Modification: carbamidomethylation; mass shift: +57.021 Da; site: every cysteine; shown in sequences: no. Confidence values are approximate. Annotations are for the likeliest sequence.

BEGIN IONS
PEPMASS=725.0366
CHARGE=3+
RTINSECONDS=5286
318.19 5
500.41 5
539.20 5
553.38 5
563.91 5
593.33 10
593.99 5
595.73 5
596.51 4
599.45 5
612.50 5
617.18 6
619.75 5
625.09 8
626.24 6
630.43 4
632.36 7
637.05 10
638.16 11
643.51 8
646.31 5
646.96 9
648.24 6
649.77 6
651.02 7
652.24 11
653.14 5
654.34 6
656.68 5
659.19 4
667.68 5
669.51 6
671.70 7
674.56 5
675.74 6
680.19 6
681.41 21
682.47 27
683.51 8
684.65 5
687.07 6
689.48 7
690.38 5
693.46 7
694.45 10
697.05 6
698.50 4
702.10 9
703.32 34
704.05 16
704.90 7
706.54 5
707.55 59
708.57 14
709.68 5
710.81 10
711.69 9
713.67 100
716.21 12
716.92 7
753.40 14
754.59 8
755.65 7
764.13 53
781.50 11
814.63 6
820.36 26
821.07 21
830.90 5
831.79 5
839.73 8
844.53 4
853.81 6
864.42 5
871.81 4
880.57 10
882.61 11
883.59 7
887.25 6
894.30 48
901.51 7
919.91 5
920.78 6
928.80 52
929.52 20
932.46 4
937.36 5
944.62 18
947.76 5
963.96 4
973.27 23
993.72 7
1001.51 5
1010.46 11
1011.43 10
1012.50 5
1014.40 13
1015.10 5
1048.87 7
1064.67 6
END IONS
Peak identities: [(682.47, "y6"), (753.40, "y7"), (882.61, "y8"), (637.05, "y11 2+"), (928.80, "y17 2+"), (1010.46, "y18 2+"), (318.19, "b2"), (599.45, "b5"), (713.67, "b6"), (814.63, "b7"), (901.51, "b8"), (710.81, "b12 2+"), (839.73, "b15 2+"), (1014.40, "b18 2+"), (702.10, "b12-H2O 2+"), (683.51, "y6 M+1"), (754.59, "y7 M+1")]
Top candidate: (+26.02)-KYPALNTSFNEEAGEIVHK [0.60]
Neutral mass: 2172.088 Da

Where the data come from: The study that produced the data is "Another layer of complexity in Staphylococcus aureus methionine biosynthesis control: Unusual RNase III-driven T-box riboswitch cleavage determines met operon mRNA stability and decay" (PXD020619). The origin of the sample is Staphylococcus aureus subsp. aureus str. Newman. Proteins were cut into peptides with trypsin. Ion dissociation was performed by CID. Low-resolution MS/MS; allow 0.5 m/z on fragment masses.